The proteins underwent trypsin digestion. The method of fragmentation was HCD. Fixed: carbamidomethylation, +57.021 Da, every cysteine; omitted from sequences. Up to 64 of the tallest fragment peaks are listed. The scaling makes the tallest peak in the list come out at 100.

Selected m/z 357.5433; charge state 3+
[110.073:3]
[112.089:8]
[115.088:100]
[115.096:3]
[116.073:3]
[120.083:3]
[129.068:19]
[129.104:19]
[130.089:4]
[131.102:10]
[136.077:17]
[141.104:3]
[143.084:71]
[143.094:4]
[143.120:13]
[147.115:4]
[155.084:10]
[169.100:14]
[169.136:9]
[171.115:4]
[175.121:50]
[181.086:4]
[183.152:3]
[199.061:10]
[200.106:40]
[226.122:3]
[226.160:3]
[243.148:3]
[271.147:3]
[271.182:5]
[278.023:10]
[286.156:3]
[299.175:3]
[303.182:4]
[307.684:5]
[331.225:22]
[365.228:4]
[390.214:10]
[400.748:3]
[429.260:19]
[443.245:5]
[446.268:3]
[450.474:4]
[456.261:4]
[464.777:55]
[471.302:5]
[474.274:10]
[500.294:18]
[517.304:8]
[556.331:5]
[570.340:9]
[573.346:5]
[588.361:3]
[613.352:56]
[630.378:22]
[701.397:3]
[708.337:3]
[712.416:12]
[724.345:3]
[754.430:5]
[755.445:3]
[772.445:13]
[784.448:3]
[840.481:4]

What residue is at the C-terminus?
It is arginine (R).

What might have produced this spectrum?
* AAAGAVGLERR, high, 99%

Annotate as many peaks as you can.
{"y1": 175.121, "y2": 331.225, "y5": 630.378, "y6++": 365.228, "y7++": 400.748, "y8++": 429.260, "y9++": 464.777, "y10++": 500.294, "b2": 143.084, "b4": 271.147, "y3-NH3": 443.245, "y4-NH3": 556.331, "y5-NH3": 613.352, "y6-NH3": 712.416, "y8-NH3": 840.481, "y9-NH3++": 456.261, "a2": 115.088, "a4": 243.148, "int. AG": 129.068, "int. AV-CO": 143.120, "int. AV": 171.115, "int. AAG": 200.106, "int. ER": 286.156, "int. AGAV": 299.175, "imm R-NH3": 112.089}